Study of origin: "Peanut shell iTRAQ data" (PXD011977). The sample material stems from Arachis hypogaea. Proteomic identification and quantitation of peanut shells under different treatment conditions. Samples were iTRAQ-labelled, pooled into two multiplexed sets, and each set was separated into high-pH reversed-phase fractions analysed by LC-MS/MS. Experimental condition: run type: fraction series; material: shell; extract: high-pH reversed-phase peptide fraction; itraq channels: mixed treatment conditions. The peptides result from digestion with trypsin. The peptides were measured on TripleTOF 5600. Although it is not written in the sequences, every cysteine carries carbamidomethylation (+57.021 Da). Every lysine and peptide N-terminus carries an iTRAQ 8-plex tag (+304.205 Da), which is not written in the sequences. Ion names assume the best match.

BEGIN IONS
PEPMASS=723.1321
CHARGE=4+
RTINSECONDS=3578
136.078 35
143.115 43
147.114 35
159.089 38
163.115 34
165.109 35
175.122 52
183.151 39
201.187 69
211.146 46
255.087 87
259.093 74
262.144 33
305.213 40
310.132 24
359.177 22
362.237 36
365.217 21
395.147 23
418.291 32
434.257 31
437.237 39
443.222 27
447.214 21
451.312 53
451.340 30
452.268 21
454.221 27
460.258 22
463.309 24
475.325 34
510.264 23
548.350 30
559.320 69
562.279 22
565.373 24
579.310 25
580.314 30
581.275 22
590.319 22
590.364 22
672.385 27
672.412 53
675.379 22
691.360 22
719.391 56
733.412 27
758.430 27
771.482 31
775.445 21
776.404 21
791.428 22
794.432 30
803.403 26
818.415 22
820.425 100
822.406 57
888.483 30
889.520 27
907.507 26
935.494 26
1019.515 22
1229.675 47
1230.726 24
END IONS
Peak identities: 175.12 [y1 +R] | 460.26 [y4 +GLD] | 559.32 [y5 +V] | 672.41 [y6 +I] | 771.48 [y7 +V] | 579.31 [y10^2+ +EEQ] | 362.24 [b1 +G] | 475.33 [b2 +I] | 719.39 [b4 +DE] | 820.43 [b5 +T] | 443.22 [y4-17]
Peptide: GIDETPPLEFITDEEQVIVGLDR
Certainty: high
Alternative assignments: none
Molecular formula: C121[13C]7H205N30[15N]O44 | Monoisotopic mass: 2888.4962 Da | Share of listed intensity explained: 23% | Order taken from the database: D3-E4, P6-D13, E14-Q16, G20-D22